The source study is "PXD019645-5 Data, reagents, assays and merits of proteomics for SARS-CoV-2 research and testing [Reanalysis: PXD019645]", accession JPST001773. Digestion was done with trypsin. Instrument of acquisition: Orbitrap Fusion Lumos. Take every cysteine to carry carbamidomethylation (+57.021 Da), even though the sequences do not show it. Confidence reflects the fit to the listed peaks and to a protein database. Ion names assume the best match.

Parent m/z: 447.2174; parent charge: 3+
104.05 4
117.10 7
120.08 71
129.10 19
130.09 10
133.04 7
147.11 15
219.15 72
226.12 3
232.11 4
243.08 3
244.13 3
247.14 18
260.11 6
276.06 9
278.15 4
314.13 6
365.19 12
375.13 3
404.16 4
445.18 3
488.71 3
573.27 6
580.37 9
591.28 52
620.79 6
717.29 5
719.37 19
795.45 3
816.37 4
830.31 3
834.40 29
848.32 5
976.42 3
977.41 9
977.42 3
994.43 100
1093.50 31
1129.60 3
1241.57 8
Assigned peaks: y1 at 147.11, y2 at 278.15, y3 at 365.19, y5 at 591.28, y6 at 719.37, y7 at 834.40, y8 at 994.43, y9 at 1093.50, y10(2+) at 620.79, b2 at 247.14, y1-H2O at 129.10, y1-NH3 at 130.09, y5-H2O at 573.27, y8-H2O at 976.42, y8-NH3 at 977.41, y8-H2O(2+) at 488.71, a2 at 219.15, internal VC-CO at 232.11, internal DK at 244.13, internal VC at 260.11, internal CD at 276.06, internal PES at 314.13, internal VCD at 375.13, internal CDK at 404.16, internal PESM at 445.18, immonium M at 104.05, immonium F at 120.08, immonium C(cam) at 133.04, y8-H2O+i at 977.42
Candidate: VFVCDKPESMK
Estimated confidence: very strong
PTMs: only the fixed ones
Elemental formula: C58H94N14O18S2
Theoretical neutral mass: 1338.6312 Da
Explained intensity: 91%
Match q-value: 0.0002
Neutral mass: 1338.630 Da
Order not shown by the fragments: P7-E8